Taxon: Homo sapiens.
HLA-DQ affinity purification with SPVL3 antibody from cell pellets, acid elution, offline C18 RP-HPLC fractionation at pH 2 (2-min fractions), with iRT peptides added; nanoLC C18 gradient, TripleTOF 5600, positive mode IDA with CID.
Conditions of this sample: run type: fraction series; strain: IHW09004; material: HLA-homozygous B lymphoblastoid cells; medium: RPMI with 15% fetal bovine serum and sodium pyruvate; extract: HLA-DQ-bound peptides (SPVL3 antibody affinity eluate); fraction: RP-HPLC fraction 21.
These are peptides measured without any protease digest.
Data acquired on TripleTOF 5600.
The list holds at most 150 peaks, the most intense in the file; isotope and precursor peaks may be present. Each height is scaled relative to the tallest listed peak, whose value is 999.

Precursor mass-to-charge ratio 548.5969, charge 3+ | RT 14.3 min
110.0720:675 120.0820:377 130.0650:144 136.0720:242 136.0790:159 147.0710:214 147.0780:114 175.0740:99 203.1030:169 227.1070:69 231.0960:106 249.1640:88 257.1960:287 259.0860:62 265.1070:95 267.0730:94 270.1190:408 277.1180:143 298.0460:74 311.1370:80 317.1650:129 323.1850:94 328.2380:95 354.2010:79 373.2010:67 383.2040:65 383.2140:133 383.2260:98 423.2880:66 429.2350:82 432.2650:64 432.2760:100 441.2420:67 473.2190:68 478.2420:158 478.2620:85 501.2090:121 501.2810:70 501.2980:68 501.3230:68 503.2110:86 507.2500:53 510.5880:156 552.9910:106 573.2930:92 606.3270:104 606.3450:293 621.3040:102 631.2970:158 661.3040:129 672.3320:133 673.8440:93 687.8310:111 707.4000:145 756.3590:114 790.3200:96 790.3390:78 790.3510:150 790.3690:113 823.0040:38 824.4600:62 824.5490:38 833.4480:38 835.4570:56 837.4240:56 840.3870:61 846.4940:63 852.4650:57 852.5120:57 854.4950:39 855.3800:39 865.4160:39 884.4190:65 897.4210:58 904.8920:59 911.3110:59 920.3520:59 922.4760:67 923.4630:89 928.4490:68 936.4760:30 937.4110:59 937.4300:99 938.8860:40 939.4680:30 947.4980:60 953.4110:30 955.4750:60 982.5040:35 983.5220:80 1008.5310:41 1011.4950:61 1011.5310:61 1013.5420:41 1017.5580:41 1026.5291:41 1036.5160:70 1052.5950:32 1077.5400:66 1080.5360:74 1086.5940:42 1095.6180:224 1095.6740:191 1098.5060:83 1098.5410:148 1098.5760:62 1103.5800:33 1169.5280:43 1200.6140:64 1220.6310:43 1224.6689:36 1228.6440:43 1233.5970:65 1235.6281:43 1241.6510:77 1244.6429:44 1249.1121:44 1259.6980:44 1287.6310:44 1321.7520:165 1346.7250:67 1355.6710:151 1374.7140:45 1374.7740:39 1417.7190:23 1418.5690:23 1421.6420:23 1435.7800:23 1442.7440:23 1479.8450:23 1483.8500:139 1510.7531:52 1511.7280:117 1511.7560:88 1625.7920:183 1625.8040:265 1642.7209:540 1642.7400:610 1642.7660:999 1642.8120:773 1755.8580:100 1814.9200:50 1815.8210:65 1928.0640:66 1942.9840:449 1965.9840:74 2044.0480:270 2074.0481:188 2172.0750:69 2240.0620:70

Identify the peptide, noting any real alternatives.
SSFRKTFEDYLHN, 99%

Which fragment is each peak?
110.0720 [imm H]; 120.0820 [imm F]; 147.0780 [a2]; 175.0740 [b2]; 270.1190 [y2]; 354.2010 [b6^2+]; 383.2040 [y3]; 478.2420 [b4]; 606.3270 [b5]; 631.2970 [b10^2+]; 661.3040 [y5]; 687.8310 [b11^2+]; 756.3590 [b12^2+]; 790.3390 [y6]; 837.4240 [b7-NH3]; 937.4110 [y7]; 1098.5060 [b9]; 1511.7280 [b12]